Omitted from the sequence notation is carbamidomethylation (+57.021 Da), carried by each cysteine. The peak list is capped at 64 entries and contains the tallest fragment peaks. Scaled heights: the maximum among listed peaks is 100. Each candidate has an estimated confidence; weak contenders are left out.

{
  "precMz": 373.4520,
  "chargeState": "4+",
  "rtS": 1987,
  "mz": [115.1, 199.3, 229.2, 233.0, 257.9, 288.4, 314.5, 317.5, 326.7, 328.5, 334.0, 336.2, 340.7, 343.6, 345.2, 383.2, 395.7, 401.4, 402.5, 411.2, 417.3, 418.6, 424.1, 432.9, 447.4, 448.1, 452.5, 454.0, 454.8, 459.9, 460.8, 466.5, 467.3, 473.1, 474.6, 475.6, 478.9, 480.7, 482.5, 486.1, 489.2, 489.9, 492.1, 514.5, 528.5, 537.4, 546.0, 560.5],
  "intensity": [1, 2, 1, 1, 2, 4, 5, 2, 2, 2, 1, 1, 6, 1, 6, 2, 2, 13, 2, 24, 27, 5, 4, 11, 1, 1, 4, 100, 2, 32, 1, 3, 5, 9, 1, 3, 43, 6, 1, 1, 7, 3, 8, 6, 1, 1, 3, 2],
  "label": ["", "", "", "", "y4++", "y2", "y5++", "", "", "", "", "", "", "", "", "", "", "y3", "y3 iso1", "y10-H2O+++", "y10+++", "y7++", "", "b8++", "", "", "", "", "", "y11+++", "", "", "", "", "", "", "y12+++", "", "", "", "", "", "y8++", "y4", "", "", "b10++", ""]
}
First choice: GGQEHFAHLLILR
Confidence: 99%
Modifications: none | Monoisotopic mass: 1489.8154 Da | Error: -24.4 ppm | Explained intensity: 50% | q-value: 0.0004 | Taxon: Homo sapiens | Measured neutral mass: 1489.779 Da | Specificity: one end was not made by the enzyme | Stretches of unproven order: E4-H5, A7-H8, L12-R13

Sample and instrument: Species: Homo sapiens. Sample conditions: material: cerebrospinal fluid; clinical group: pneumococcal meningitis; time: hospital admission, before antibiotics. The digest was prepared with trypsin. Instrument: LTQ Orbitrap; fragmentation: CID. The fragment scans are low resolution (about ±0.5 m/z).